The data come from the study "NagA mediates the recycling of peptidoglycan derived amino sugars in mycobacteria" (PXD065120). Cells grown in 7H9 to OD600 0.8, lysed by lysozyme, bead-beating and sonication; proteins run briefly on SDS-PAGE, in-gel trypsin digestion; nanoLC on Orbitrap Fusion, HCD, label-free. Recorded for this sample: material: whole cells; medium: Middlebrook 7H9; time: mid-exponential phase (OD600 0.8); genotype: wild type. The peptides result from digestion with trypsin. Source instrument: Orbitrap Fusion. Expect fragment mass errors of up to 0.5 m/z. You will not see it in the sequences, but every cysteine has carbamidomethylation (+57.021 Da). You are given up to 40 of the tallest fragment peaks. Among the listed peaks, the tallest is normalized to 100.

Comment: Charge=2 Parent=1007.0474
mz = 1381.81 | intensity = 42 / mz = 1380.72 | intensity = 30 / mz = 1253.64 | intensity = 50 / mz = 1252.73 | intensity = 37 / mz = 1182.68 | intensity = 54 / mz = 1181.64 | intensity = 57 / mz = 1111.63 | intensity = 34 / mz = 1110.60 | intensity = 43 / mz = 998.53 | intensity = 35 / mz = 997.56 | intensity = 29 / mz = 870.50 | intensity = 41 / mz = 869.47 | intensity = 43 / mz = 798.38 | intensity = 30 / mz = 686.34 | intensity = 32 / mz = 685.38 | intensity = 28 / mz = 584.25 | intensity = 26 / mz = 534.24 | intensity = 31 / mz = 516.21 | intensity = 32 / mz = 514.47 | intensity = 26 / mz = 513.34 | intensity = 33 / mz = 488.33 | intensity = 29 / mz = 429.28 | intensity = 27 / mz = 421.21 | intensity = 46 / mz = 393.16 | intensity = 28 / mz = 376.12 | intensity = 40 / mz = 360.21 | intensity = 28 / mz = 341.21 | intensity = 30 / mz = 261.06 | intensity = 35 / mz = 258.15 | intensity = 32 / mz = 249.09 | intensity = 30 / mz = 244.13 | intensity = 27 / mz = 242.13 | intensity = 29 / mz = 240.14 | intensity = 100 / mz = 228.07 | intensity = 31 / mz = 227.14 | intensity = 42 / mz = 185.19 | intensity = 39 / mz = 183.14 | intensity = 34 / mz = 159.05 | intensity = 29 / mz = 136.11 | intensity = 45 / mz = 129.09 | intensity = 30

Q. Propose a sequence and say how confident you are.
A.
- GTVYIVQAALQALTASGHGR - firm, 99%

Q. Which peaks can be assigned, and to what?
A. y5 at 513.34, y6 +A at 584.25, y7 +T at 685.38, y8 +L at 798.38, y9 +A at 869.47, y10 +Q at 997.56, y11 +L at 1110.60, y12 +A at 1181.64, y13 +A at 1252.73, y14 +Q at 1380.72, b2 +GT at 159.05, b3 +V at 258.15, b4 +Y at 421.21, b5 +I at 534.24, b3-H2O at 240.14, b5-H2O at 516.21, a4 at 393.16, imm(Y) at 136.11, y11 isotope at 1111.63